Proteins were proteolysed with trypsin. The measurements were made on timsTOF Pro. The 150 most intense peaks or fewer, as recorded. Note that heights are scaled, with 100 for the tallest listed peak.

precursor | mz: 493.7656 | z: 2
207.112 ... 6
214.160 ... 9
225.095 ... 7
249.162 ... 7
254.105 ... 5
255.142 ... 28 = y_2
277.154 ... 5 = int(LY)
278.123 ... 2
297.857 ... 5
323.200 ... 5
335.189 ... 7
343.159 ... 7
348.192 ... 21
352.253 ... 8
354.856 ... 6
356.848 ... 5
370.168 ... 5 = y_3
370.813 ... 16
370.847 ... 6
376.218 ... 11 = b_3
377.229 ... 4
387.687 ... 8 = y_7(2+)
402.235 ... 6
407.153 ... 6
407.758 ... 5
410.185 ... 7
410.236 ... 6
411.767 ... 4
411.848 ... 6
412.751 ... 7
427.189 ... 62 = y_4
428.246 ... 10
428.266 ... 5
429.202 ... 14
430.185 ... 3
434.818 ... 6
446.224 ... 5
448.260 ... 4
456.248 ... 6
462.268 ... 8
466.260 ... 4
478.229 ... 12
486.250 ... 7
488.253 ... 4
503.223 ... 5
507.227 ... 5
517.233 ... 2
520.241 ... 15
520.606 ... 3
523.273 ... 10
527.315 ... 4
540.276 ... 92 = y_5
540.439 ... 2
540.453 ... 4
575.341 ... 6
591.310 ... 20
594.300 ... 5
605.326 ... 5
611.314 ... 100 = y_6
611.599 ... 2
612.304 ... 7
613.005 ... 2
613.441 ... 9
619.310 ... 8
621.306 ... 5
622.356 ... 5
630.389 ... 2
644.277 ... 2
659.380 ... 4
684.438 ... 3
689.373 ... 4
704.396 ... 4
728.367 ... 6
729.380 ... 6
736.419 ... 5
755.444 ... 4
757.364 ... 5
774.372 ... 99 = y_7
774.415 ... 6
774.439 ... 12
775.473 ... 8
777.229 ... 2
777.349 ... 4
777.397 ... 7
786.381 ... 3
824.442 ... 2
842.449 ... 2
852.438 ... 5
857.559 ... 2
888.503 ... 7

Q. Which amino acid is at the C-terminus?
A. Histidine (H).

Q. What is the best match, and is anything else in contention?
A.
1. VLYAIGDVH - confident, 99%

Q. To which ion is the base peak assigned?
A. The ion y_6 accounts for m/z 611.314: the last 6 residues (AIGDVH), charge 1+.

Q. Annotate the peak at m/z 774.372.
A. The m/z 774.372 peak is y_7, meaning the last 7 residues (YAIGDVH), charge 1+.

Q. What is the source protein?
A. Metallophosphatase family protein (CCNA_00167, A0A0H3C3X6), residues 29 to 37.